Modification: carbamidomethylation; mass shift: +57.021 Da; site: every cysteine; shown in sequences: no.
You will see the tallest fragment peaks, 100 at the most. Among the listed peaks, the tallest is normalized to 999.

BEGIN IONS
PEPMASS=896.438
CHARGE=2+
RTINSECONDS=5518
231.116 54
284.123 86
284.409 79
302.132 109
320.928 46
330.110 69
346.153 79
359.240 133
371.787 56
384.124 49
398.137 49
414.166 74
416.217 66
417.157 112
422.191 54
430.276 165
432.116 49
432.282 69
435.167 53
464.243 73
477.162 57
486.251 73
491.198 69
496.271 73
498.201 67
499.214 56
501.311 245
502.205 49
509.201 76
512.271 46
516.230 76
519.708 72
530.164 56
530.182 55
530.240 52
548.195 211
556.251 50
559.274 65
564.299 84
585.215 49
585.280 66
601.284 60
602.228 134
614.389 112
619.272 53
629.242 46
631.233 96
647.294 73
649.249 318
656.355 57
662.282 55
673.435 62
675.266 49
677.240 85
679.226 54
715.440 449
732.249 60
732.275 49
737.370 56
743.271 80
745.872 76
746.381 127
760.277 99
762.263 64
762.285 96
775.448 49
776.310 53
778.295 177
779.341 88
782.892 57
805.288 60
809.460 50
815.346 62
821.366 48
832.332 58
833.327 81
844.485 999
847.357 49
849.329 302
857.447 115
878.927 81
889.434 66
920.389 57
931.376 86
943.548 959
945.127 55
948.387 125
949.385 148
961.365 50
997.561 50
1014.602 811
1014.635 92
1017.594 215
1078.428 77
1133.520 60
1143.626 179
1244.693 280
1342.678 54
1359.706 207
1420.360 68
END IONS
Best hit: DSVMDTEAVETLAAALR
Match probability: 99%
Formula: C74H126N20O29S; Monoisotopic mass: 1790.8720 Da; Share of listed intensity explained: 58%; Cleavages seen: 12 of 16; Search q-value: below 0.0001; Protein: NLR family pyrin domain containing 8 (NLRP8, E1BL33); Location: 714-730; Organism: Bos taurus
Annotation: 231.12: int VM, 284.12: b3-H2O, 302.13: b3, 359.24: y3, 417.16: int DTEA, 430.28: y4, 477.16: int MDTE, 501.31: y5, 530.18: b5-H2O, 548.20: b5, 614.39: y6, 631.23: b6-H2O, 649.25: b6, 715.44: y7, 737.37: y14-NH3^2, 745.87: y14^2, 760.28: b7-H2O, 778.30: b7, 844.49: y8, 849.33: b8, 943.55: y9, 948.39: b9, 949.39: b9 isotope, 997.56: y10-NH3, 1014.60: y10, 1143.63: y11, 1244.69: y12, 1342.68: y13-NH3, 1359.71: y13

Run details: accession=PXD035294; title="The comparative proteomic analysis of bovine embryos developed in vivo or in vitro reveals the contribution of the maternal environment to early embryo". The specimen is from Bos taurus. Proteolysis was carried out with trypsin. The instrument in this experiment was timsTOF.